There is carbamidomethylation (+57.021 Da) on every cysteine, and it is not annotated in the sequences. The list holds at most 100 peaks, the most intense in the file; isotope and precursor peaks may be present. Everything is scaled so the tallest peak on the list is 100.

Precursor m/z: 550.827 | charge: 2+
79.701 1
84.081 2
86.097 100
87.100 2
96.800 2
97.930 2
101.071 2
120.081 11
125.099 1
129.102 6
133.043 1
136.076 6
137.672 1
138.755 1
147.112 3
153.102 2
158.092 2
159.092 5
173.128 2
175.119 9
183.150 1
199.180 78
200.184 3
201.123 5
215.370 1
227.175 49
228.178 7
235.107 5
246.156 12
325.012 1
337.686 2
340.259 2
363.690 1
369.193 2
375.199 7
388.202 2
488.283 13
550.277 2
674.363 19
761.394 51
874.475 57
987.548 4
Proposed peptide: LLLSWLEAR, confident
PTMs: none | Calculated mass: 1099.6390 Da | Share of listed intensity explained: 87% | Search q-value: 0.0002 | From protein: Clathrin heavy chain (NEMVEDRAFT_v1g163153, A7RVC0) | Position in protein: 858-866 | Neutral mass: 1099.639 Da
Assigned peaks: 86.097 [imm(L/I)] | 87.100 [imm(L/I) isotope] | 158.092 [y1-NH3] | 159.092 [imm(W)] | 173.128 [internal LS-CO] | 175.119 [y1] | 199.180 [a2] | 200.184 [a2 isotope] | 201.123 [internal LS] | 227.175 [b2] | 228.178 [b2 isotope] | 246.156 [y2] | 337.686 [y5²⁺] | 340.259 [b3] | 375.199 [y3] | 488.283 [y4] | 674.363 [y5] | 761.394 [y6] | 874.475 [y7]

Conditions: The sample comes from Nematostella vectensis. Digestion was done with trypsin. For these measurements the instrument was Q Exactive. Fragment m/z values are singly charged equivalents where a charge could be assigned, and as recorded otherwise.